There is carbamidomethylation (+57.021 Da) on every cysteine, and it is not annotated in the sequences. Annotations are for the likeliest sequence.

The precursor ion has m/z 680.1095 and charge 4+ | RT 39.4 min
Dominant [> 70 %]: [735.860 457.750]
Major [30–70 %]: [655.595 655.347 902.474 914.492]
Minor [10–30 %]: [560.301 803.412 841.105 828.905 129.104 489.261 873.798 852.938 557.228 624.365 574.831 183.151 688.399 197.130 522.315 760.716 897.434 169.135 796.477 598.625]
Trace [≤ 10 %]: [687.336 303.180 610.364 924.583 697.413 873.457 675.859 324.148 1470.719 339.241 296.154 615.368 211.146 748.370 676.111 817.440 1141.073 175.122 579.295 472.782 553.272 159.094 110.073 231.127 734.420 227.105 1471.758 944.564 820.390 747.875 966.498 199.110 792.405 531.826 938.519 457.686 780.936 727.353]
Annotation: 110.07 (immonium H), 159.09 (immonium W), 169.14 (a2), 175.12 (y1), 197.13 (b2), 199.11 (internal PE-CO), 211.15 (b4-NH3^2), 227.11 (internal PE), 296.15 (internal HW-CO), 303.18 (y3), 324.15 (internal HW), 339.24 (internal PIK), 457.75 (y8^2), 489.26 (y4), 522.32 (b9-H2O^2), 557.23 (internal PSEQD), 560.30 (y5), 579.30 (y10^2), 598.63 (y15^3), 615.37 (b10-H2O^2), 624.37 (b10^2), 655.35 (y22^4), 655.60 (y22^4 iso1), 675.86 (p-NH3^4), 676.11 (p-NH3^4 iso1), 687.34 (y12^2), 688.40 (y6), 697.41 (b6), 727.35 (y13-NH3^2), 735.86 (y13^2), 760.72 (y19^3), 780.94 (b13^2), 796.48 (b7), 803.41 (y20^3), 817.44 (y7), 820.39 (y14-NH3^2), 828.91 (y14^2), 841.11 (y21^3), 873.46 (y22^3), 873.80 (y22^3 iso1), 897.43 (y15^2), 902.47 (b15^2), 914.49 (y8), 924.58 (b8), 1470.72 (y13)
Peptide: VPIKMQVKHWPSEQDPEKAWGAR
Conf.: near certain
Close rivals: none
Theoretical neutral mass: 2716.3908 Da | Share of listed intensity explained: 86% | Backbone bonds with an ion: 18 of 22 | Source protein: Proline-rich acidic protein 1 (PRAP1, Q96NZ9) | Protein positions: 26-48 | Neutral mass: 2716.409 Da

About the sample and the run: Material from Homo sapiens was analysed. The proteins underwent trypsin digestion. Fragmentation used: HCD.